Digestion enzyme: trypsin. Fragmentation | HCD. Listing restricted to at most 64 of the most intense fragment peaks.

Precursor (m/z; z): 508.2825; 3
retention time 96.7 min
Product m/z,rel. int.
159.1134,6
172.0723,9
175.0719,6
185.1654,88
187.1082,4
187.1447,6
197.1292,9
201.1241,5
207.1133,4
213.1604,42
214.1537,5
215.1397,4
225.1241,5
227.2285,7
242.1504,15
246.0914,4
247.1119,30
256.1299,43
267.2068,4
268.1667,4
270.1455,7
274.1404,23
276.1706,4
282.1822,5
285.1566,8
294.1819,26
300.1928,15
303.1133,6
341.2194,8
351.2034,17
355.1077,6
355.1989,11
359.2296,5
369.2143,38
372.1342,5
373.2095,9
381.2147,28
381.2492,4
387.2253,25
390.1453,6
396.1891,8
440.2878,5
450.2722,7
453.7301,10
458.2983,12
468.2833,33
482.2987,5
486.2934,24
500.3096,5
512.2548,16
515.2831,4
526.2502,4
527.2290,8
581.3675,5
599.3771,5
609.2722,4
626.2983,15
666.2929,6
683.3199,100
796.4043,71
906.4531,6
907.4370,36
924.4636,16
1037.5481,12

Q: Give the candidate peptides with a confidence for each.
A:
1. VISSVLQLGNMSFK (0.99)

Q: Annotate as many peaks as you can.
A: internal SV-CO (159.1134), internal GN (172.0723), internal SS (175.0719), a2 (185.1654), internal SV (187.1082), internal IS (201.1241), b2 (213.1604), internal LQ-CO (214.1537), internal LQ (242.1504), internal NM (246.0914), internal SSV-H2O (256.1299), internal SSV (274.1404), y2-H2O (276.1706), b3-H2O (282.1822), internal LGN (285.1566), y2 (294.1819), b3 (300.1928), internal GNM (303.1133), internal VLQ (341.2194), a4 (359.2296), b4-H2O (369.2143), y3 (381.2147), b4 (387.2253), internal GNMS (390.1453), y8-H2O²⁺ (453.7301), a5 (458.2983), b5-H2O (468.2833), b5 (486.2934), y4 (512.2548), b6-H2O (581.3675), b6 (599.3771), y5-NH3 (609.2722), y5 (626.2983), y6-NH3 (666.2929), y6 (683.3199), y7 (796.4043), y8-H2O (906.4531), y8-NH3 (907.4370), y8 (924.4636), y9 (1037.5481)